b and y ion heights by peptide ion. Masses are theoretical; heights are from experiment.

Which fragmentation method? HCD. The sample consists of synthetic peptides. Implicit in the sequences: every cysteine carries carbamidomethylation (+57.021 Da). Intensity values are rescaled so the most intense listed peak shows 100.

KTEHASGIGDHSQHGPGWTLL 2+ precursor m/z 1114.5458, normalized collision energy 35
230.150:10 = b(2)
245.186:6 = y(2)
346.234:7 = y(3)
359.193:24 = b(3)
496.251:100 = b(4)
567.289:92 = b(5)
654.321:42 = b(6)
674.816:7 = b(13)^2
686.387:62 = y(6)
711.342:32 = b(7)
743.409:42 = y(7)
771.856:25 = b(15)^2
824.426:64 = b(8)
848.893:27 = b(17)^2
880.468:76 = y(8)
881.448:40 = b(9)
935.453:11 = y(18)^2
941.933:25 = b(18)^2
992.456:15 = b(19)^2
996.474:69 = b(10)
1048.999:9 = b(20)^2
1050.498:11 = y(20)^2
1095.558:17 = y(10)
1133.533:24 = b(11)
1220.565:10 = b(12)
1232.617:24 = y(11)
1348.624:18 = b(13)
1404.666:11 = y(13)
1485.683:14 = b(14)

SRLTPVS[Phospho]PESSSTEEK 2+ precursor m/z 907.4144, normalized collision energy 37
147.113:58 = y(1)
244.140:20 = b(2)
276.155:64 = y(2)
357.224:17 = b(3)
405.198:19 = y(3)
458.272:100 = b(4)
506.246:34 = y(4)
593.278:19 = y(5)
654.393:46 = b(6)
680.310:17 = y(6)
767.342:31 = y(7)
993.437:41 = y(9)

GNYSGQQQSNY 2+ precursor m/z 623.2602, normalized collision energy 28
172.072:85 = b(2)
182.081:100 = y(1)
296.124:57 = y(2)
335.135:65 = b(3)
383.156:34 = y(3)
422.167:46 = b(4)
479.188:14 = b(5)
511.215:34 = y(4)
607.247:39 = b(6)
639.273:33 = y(5)
735.306:38 = b(7)
767.332:5 = y(6)
824.353:13 = y(7)
863.364:31 = b(8)
911.385:20 = y(8)
950.396:17 = b(9)
1064.439:15 = b(10)
1074.449:6 = y(9)

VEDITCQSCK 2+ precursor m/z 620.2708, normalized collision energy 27
147.113:4 = y(1)
229.118:44 = b(2)
307.143:6 = y(2)
344.145:45 = b(3)
392.160:3 = y(6)^2
394.175:11 = y(3)
448.702:1 = y(7)^2
457.229:5 = b(4)
506.215:2 = y(8)^2
522.234:7 = y(4)
558.277:3 = b(5)
570.737:4 = y(9)^2
682.265:23 = y(5)
783.312:73 = y(6)
896.396:20 = y(7)
1011.423:100 = y(8)
1140.466:18 = y(9)

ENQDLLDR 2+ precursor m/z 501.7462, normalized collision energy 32
175.119:44 = y(1)
244.093:16 = b(2)
258.661:1 = y(4)^2
290.146:76 = y(2)
372.151:2 = b(3)
380.203:2 = y(6)^2
403.230:100 = y(3)
437.225:1 = y(7)^2
516.314:77 = y(4)
631.341:85 = y(5)
759.400:43 = y(6)
873.442:4 = y(7)

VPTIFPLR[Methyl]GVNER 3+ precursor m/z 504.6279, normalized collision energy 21
197.128:16 = b(2)
298.176:5 = b(3)
372.709:3 = y(6)^2
411.260:5 = b(4)
477.778:11 = y(8)^2
551.312:45 = y(9)^2
607.854:24 = y(10)^2
658.378:100 = y(11)^2
706.904:50 = y(12)^2

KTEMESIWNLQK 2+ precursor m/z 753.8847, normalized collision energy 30
147.113:55 = y(1)
230.150:34 = b(2)
275.171:53 = y(2)
359.193:23 = b(3)
388.255:49 = y(3)
490.233:15 = b(4)
502.298:62 = y(4)
503.239:4 = b(8)^2
616.803:11 = b(10)^2
619.276:34 = b(5)
688.378:96 = y(5)
706.308:21 = b(6)
801.462:19 = y(6)
819.392:74 = b(7)
888.494:83 = y(7)
1005.471:43 = b(8)
1017.536:62 = y(8)
1119.514:60 = b(9)
1148.577:62 = y(9)
1232.598:47 = b(10)
1277.620:85 = y(10)
1360.657:38 = b(11)
1378.667:100 = y(11)

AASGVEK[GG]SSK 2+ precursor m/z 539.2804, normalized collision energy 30
143.081:39 = b(2)
147.113:9 = y(1)
230.114:12 = b(3)
234.145:9 = y(2)
287.135:6 = b(4)
321.177:16 = y(3)
346.682:2 = y(5)^2
386.203:8 = b(5)
396.217:11 = y(6)^2
424.727:14 = y(7)^2
468.243:92 = y(8)^2
503.762:23 = y(9)^2
515.246:2 = b(6)
563.315:28 = y(4)
692.357:75 = y(5)
757.384:4 = b(7)
791.426:22 = y(6)
848.447:54 = y(7)
935.479:100 = y(8)
1006.516:4 = y(9)

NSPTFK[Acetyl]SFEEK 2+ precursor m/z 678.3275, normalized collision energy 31
147.113:8 = y(1)
202.082:17 = b(2)
276.155:13 = y(2)
299.135:3 = b(3)
405.198:7 = y(3)
478.740:4 = y(7)^2
529.264:4 = y(8)^2
552.266:9 = y(4)
577.790:100 = y(9)^2
621.306:6 = y(10)^2
639.298:32 = y(5)
809.404:25 = y(6)
956.472:33 = y(7)
1057.520:28 = y(8)
1154.573:41 = y(9)

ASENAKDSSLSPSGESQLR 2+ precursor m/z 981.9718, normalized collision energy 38
159.076:9 = b(2)
175.119:20 = y(1)
288.119:5 = b(3)
288.203:6 = y(2)
402.162:21 = b(4)
416.262:5 = y(3)
473.199:26 = b(5)
503.294:29 = y(4)
601.294:3 = b(6)
632.336:2 = y(5)
689.358:11 = y(6)
716.321:14 = b(7)
745.876:9 = y(14)^2
776.390:8 = y(7)
781.394:3 = y(15)^2
803.353:6 = b(8)
838.416:3 = y(16)^2
873.442:100 = y(8)
890.385:1 = b(9)
960.474:70 = y(9)
1073.559:27 = y(10)
1090.501:3 = b(11)
1160.591:29 = y(11)
1247.623:51 = y(12)
1362.650:53 = y(13)
1490.745:12 = y(14)
1561.782:4 = y(15)

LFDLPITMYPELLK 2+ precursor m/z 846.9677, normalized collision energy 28
147.113:2 = y(1)
260.197:2 = y(2)
261.160:15 = b(2)
373.281:2 = y(3)
376.187:100 = b(3)
489.271:5 = b(4)
586.324:3 = b(5)
599.376:26 = y(5)
602.836:13 = y(10)^2
659.378:3 = y(11)^2
762.440:12 = y(6)
893.480:8 = y(7)
994.528:19 = y(8)
1107.612:6 = y(9)
1204.665:67 = y(10)
1317.749:2 = y(11)
1432.776:4 = y(12)

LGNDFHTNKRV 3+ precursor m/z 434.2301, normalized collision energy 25
171.113:5 = b(2)
377.720:3 = y(6)^2
451.254:9 = y(7)^2
508.767:4 = y(8)^2
565.789:24 = y(9)^2
594.299:100 = y(10)^2
617.373:3 = y(5)
754.432:1 = y(6)

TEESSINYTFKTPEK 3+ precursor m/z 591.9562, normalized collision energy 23
147.113:4 = y(1)
231.098:40 = b(2)
360.140:5 = b(3)
373.208:4 = y(3)
474.256:2 = y(4)
564.290:11 = y(9)^2
620.832:5 = y(10)^2
664.348:12 = y(11)^2
707.864:37 = y(12)^2
772.386:100 = y(13)^2
836.907:7 = y(14)^2
850.467:2 = y(7)